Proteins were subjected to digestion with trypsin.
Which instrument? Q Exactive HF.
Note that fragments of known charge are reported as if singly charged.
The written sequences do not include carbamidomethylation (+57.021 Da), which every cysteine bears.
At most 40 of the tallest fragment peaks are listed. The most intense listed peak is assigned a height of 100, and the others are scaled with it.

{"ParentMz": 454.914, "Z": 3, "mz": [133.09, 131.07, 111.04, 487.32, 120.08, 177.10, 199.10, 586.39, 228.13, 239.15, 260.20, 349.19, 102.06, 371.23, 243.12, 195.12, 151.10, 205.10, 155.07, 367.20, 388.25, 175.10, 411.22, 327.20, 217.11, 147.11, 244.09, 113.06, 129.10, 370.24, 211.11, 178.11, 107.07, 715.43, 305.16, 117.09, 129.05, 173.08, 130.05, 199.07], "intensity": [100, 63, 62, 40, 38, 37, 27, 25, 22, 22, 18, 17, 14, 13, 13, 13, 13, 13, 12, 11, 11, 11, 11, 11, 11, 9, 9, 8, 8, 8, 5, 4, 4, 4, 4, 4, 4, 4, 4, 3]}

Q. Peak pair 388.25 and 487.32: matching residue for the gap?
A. Delta = 99.07; match: valine (V) (residue mass 99.07).

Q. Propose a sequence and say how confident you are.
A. GFLNESEVVQLK
P(correct): 0.99
Competing matches: nothing close

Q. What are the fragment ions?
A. [(102.06, "immonium E"), (120.08, "immonium F"), (129.10, "y1-H2O"), (147.11, "y1"), (177.10, "a2"), (205.10, "b2"), (260.20, "y2"), (327.20, "VVQ internal"), (349.19, "y9(3+)"), (370.24, "y3-H2O"), (371.23, "y3-NH3"), (388.25, "y3"), (487.32, "y4"), (586.39, "y5"), (715.43, "y6")]